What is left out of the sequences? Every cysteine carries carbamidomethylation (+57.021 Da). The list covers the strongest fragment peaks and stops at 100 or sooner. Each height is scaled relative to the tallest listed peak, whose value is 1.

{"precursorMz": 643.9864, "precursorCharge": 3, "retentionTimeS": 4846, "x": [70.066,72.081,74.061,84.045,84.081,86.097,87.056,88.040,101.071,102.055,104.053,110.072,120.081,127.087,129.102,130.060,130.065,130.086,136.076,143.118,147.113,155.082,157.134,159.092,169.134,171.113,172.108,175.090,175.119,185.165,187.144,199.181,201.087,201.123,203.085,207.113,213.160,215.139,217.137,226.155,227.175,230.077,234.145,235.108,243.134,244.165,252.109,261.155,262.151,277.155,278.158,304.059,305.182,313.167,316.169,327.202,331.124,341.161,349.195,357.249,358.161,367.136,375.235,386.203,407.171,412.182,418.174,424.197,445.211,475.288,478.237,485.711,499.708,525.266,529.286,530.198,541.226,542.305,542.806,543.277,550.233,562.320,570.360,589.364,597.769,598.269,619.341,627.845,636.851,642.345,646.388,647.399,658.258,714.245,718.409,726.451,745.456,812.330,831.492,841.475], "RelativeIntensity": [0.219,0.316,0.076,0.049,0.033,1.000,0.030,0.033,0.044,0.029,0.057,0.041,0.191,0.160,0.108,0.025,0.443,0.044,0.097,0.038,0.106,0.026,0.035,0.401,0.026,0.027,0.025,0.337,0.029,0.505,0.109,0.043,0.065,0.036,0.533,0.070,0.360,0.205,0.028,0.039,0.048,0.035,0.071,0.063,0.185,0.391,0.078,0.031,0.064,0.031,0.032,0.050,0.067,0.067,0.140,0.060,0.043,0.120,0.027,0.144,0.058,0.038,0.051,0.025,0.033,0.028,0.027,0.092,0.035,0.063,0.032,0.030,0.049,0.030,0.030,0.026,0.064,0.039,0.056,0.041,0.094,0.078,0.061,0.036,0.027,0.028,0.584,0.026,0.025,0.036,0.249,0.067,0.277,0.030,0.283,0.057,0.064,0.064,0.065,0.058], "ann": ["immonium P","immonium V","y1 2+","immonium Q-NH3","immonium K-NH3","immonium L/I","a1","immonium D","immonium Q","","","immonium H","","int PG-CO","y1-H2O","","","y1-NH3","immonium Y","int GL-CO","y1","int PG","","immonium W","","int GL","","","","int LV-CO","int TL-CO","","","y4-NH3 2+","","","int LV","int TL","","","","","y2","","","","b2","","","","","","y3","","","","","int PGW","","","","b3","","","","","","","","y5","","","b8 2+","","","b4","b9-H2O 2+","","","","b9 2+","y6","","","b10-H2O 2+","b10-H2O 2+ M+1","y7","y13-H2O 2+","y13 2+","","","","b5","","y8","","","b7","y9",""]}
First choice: NHDYQPGWTLVGSGLASK
Conf.: confident
Modifications: none
Mass error: -0.4 ppm
Share of listed intensity explained: 57%
Cleavages seen: 14 of 17
Protein: Sulfide:quinone oxidoreductase, mitochondrial (CNAG_01981, J9W230)
Protein positions: 79-96
Precursor neutral mass: 1928.937 Da
Residues whose order the peaks leave open: N1-H2, P6-G7, G14-L15
Likely co-fragmented peptide: AMLEDGVNVLPK [z=2] - 203.085 (b2), 244.165 (y2), 316.169 (b3), 357.249 (y3), 445.211 (b4), 570.360 (y5), 726.451 (y7), 841.475 (y8)

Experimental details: Source species: Cryptococcus neoformans VNI. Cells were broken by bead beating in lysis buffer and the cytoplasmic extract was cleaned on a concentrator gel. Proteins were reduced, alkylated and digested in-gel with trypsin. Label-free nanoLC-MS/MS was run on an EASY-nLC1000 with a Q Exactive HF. The sample: strain: clinical isolate 2807 (VNI); material: cytoplasmic protein extract of yeast cells; medium: minimal medium. Proteins were proteolysed with trypsin. Instrument for these spectra: Q Exactive HF.